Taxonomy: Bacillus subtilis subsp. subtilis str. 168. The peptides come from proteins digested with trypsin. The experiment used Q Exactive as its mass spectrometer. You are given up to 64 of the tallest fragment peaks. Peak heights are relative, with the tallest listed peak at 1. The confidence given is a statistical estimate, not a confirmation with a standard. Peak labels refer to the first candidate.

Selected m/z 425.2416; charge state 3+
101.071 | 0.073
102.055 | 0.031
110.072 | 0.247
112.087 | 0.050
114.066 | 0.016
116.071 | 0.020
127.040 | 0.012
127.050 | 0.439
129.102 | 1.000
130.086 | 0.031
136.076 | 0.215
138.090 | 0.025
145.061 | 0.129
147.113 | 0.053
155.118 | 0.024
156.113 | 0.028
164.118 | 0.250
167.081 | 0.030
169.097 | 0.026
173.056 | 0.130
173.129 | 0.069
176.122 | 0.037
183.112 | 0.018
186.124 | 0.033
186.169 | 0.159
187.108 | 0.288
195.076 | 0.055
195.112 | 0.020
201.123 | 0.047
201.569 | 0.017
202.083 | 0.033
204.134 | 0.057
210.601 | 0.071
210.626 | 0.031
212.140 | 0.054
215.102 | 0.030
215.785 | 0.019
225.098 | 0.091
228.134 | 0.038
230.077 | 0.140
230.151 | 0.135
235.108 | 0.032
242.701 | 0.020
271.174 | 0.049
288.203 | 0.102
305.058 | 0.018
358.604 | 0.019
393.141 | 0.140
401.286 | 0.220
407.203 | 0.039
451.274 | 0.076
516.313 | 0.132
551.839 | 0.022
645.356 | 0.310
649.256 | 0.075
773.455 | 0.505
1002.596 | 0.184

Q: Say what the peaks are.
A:
  288.203 y2 +LR
  401.286 y3 +L
  516.313 y4 +D
  645.356 y5 +E
  773.455 y6 +K
  451.274 y7 2+ +K
  1002.596 y8 +T
  173.056 b2 +GD
  271.174 y2-NH3
  145.061 a2
  102.055 imm(E)
  112.087 imm(R-NH3)

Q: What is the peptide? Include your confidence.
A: GDVTKKEDLLR
P(correct): 99%

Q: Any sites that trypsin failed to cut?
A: 2, located after K5 and K6.

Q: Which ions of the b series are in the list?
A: b2.